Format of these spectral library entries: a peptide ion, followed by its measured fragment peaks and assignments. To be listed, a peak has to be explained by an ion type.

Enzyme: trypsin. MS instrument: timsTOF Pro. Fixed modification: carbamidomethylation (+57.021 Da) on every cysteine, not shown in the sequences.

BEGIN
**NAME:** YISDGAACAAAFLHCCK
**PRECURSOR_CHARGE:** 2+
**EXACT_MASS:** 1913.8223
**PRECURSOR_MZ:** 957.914
[467.172,13] [y3+]
[479.210,13] [b4+]
[604.226,37] [y4+]
[607.275,30] [b6+]
[660.292,10] [b7-H2O+]
[717.309,55] [y5+]
[776.324,25] [y14++]
[810.850,13] [y15-H2O++]
[864.387,16] [y6+]
[1006.449,51] [y8+]
[1077.511,16] [y9+]
[1237.518,37] [y10+]
[1638.682,118] [y15+]
[1914.820,1000] [precursor+]
END
ID confidence: 99%

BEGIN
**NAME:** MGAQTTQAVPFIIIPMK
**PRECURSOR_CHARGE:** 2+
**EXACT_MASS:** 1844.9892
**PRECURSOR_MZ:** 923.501
[375.204,345] [y3+]
[388.160,104] [b4+]
[488.285,237] [y4+]
[489.211,107] [b5+]
[601.366,74] [y5+]
[701.299,84] [b7-NH3+]
[718.316,165] [b7+]
[771.339,148] [b8-H2O+]
[789.355,162] [b8+]
[870.410,177] [b9-H2O+]
[871.393,102] [b9-NH3+]
[888.419,404] [b9+]
[958.574,705] [y8+]
[1057.640,247] [y9+]
[1128.681,273] [y10+]
[1357.787,136] [y12+]
[1458.838,89] [y13+]
[1471.793,73] [b14+]
[1845.984,1000] [precursor+]
END
ID confidence: 99%

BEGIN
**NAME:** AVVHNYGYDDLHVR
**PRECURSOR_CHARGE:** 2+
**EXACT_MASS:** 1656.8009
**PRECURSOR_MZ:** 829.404
[407.236,31] [b4+]
[521.278,46] [b5+]
[524.328,50] [y4+]
[639.353,40] [y5+]
[684.344,23] [b6+]
[686.304,15] [y11-NH3++]
[754.381,27] [y6+]
[974.463,82] [y8+]
[1137.527,47] [y9+]
[1251.566,89] [y10+]
[1388.630,253] [y11+]
[1487.696,102] [y12+]
[1586.765,17] [y13+]
[1657.802,1000] [precursor+]
END
ID confidence: 99%